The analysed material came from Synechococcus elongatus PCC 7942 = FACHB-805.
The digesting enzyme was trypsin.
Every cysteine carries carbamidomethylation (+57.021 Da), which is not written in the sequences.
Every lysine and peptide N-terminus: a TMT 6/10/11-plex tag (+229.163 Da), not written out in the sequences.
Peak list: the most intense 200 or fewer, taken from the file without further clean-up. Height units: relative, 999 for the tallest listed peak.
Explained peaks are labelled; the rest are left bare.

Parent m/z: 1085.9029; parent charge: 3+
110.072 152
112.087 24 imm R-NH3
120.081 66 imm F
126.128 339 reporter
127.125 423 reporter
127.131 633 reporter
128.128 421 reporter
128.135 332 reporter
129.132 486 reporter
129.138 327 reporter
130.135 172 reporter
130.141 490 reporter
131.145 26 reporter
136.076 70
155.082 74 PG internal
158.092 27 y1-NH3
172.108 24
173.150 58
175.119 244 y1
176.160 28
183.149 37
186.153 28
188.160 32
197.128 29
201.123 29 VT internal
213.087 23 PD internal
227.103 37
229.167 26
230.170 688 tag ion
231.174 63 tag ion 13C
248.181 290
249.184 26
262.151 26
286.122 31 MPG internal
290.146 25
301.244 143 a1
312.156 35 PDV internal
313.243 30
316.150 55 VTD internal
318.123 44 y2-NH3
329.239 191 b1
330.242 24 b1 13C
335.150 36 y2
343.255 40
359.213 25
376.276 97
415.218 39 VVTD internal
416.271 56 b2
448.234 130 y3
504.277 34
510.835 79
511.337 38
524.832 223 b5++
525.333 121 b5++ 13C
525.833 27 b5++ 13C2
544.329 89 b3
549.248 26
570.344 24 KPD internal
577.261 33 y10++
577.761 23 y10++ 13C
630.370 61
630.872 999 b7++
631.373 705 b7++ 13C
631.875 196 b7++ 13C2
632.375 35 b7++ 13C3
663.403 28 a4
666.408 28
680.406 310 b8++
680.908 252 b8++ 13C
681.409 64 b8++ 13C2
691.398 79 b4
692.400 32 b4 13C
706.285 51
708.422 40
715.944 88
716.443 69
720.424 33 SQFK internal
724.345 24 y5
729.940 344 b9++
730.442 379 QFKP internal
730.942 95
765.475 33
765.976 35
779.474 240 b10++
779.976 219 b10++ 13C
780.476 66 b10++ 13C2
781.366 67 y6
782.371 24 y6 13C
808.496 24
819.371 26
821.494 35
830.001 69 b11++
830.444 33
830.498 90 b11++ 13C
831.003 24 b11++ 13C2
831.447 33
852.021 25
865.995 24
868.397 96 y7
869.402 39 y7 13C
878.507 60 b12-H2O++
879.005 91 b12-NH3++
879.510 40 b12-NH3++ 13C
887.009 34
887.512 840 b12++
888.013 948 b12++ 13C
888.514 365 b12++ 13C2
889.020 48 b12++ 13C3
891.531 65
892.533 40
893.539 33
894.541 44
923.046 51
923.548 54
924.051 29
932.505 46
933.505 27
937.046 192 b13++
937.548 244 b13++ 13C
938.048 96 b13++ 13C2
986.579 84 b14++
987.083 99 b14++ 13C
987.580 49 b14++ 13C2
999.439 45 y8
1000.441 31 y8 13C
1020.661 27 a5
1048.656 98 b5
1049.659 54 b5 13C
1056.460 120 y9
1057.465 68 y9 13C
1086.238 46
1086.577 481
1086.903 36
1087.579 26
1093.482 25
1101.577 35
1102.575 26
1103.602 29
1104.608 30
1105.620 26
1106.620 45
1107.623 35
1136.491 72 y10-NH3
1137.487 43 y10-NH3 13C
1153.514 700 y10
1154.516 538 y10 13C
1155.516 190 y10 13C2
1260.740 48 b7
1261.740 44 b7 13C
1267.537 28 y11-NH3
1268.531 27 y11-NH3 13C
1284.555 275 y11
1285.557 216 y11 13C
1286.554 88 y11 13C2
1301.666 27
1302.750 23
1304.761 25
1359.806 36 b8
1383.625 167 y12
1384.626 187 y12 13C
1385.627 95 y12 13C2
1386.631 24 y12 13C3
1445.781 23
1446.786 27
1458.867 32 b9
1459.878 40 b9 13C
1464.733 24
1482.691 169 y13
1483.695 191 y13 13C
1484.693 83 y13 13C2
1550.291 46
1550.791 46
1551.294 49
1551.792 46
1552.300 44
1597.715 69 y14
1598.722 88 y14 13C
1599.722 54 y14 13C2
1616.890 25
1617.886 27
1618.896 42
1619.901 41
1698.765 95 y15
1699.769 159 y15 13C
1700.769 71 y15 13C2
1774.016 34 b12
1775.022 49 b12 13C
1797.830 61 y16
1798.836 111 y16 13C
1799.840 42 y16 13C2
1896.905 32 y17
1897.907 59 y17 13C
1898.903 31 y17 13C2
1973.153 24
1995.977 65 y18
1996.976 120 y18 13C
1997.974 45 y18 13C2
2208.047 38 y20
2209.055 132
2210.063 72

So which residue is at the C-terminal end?
Residue: arginine (R).

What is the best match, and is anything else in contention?
VSQFKPDVVVTDVVMPGMSGFELCR (confidence 0.99)

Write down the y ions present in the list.
y1, y2, y3, y5, y6, y7, y8, y9, y10, y11, y12, y13, y14, y15, y16, y17, y18 and y20.